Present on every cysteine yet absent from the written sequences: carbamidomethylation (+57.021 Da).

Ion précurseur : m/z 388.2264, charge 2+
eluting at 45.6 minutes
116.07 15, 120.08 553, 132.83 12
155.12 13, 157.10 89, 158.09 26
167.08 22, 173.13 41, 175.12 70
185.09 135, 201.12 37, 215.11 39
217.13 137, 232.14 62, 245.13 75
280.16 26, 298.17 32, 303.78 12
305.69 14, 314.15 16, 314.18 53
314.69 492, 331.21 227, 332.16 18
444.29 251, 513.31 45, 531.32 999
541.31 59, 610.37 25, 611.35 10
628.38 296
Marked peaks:
m/z 175.12: y1 +R
m/z 444.29: y4 +VGL
m/z 531.32: y5 +S
m/z 245.13: b2 +LM
m/z 332.16: b3 +S
m/z 158.09: y1-17
m/z 513.31: y5-18
m/z 314.15: b3-18
m/z 217.13: a2
m/z 157.10: int VG
Candidate sequences:
#1 LMSVGLR 75%
Observed mass: 774.438 Da

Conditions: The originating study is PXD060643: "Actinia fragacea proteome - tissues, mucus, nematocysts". Organism: Actinia fragacea. Recorded for this sample: extract: SDT buffer protein extract, trypsin digest. Digestion: trypsin. Which instrument and fragmentation? Q Exactive HF and HCD.